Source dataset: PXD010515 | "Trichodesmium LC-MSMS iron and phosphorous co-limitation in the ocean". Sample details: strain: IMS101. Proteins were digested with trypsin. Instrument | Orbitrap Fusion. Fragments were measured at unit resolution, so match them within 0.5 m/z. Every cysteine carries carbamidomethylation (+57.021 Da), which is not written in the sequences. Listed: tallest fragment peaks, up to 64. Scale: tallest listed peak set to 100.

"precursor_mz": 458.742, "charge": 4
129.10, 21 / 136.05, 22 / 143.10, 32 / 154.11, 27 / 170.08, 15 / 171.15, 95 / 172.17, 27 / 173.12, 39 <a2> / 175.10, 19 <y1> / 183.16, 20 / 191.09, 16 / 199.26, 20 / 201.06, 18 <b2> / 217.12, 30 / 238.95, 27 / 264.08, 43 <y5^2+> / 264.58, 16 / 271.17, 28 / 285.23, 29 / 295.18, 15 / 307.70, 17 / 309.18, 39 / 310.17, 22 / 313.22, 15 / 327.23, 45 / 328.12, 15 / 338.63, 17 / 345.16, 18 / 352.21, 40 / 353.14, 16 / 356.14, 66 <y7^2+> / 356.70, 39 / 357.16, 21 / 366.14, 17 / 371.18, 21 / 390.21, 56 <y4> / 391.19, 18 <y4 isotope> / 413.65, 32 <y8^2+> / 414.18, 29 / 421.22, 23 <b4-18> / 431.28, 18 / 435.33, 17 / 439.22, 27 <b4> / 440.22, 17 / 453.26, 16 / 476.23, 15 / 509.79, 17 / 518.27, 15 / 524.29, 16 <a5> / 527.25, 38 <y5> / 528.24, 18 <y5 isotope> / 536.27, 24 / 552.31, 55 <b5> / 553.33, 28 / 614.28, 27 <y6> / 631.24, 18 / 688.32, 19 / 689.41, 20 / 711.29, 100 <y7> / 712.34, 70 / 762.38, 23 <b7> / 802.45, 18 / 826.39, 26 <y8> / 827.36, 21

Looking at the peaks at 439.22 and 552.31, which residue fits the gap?
Gap of 113.09 observed, consistent with residue mass 113.08 for leucine or isoleucine (L/I).

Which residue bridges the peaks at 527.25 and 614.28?
The spacing of 87.03 matches serine (S), whose residue mass is 87.03.

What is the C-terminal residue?
Arginine, R.

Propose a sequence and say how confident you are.
SLTHLPIMIDPSHGTGR
Certainty: almost certain
Other contenders: none

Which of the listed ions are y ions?
y1, y4, y5, y6, y7 and y8.

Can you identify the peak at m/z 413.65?
At m/z 413.65 the ion is y8^2+, which denotes the last 8 residues (DPSHGTGR), charge 2+.